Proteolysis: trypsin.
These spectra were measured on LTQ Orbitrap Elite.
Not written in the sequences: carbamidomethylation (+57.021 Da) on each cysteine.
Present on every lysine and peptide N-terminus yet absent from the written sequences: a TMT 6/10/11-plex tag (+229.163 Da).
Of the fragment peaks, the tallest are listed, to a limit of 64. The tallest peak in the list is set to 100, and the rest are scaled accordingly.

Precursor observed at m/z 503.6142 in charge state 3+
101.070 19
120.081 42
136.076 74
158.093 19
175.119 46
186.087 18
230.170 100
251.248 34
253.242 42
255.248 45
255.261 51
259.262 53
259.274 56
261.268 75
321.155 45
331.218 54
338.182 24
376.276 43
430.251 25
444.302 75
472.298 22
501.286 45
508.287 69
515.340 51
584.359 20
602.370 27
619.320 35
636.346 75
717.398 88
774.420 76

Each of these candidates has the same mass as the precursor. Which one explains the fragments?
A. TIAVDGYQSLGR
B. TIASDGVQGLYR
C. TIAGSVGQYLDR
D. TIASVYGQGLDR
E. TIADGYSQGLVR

Best fit: B
Count of matched b and y ions: 4 for A, 10 for B, 4 for C, 5 for D and 4 for E.

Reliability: 0.99
Explained peaks: 101.07 = imm. Q | 136.08 = imm. Y | 158.09 = y1-NH3 | 175.12 = y1 | 186.09 = int(QG) | 230.17 = intact tag | 321.16 = y2-NH3 | 331.22 = b1 | 338.18 = y2 | 444.30 = b2 | 508.29 = y4 | 515.34 = b3 | 584.36 = b4-H2O | 602.37 = b4 | 619.32 = y5-NH3 | 636.35 = y5 | 717.40 = b5 | 774.42 = b6